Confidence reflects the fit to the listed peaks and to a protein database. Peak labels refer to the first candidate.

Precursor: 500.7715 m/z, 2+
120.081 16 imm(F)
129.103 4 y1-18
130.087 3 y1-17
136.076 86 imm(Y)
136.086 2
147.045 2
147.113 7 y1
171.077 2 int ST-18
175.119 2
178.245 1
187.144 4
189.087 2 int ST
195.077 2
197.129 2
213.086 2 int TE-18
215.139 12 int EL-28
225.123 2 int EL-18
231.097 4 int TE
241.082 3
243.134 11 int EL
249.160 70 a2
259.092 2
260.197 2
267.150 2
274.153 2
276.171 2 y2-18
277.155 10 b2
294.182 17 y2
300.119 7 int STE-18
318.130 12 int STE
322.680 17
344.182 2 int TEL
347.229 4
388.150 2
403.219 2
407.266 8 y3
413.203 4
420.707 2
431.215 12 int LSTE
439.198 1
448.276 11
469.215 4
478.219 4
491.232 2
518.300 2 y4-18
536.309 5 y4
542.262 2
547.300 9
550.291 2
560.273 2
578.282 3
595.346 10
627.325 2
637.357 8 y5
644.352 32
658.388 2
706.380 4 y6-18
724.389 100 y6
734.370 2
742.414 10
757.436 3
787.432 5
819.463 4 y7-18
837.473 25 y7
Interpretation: YLSTELFK
Chance of being right: 99%
PTMs: none | Elemental formula: C48H73N9O14 | Calculated monoisotopic mass: 999.5277 Da | Precursor error: +0.7 ppm | Cleavages seen: 7 of 7 | Observed mass: 999.528 Da
Apparently also in the isolation window: EEFFTSLK [z=2] - b2 259.092, y2 260.197, y3 347.229, y4 448.276, y5 595.346, y6 742.414

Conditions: Origin (species): Moorella thermoacetica ATCC 39073. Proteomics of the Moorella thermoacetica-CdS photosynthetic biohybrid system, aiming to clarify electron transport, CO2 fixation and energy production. Recorded for this sample: strain: ATCC 39073. Proteins were digested with trypsin. Instrument and fragmentation method: Orbitrap Fusion Lumos, HCD.